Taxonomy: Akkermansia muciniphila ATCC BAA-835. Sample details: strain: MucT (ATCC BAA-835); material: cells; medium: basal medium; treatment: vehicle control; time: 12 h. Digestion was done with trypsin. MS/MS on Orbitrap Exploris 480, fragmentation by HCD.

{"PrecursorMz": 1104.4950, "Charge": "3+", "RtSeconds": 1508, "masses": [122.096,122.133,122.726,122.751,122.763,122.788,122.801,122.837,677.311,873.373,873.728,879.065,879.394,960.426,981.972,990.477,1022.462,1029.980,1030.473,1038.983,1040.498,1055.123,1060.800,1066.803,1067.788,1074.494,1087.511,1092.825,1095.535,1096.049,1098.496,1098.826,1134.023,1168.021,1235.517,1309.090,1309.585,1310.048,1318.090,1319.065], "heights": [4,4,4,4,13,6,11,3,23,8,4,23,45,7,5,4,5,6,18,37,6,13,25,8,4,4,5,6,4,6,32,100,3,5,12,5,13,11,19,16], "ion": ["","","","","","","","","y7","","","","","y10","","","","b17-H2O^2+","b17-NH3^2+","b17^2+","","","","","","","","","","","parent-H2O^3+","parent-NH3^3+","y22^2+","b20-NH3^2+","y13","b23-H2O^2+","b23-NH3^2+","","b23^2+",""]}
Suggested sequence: QMEQENRESLRRFGEADGMSPADGTGSQDL (uncertain, 60%)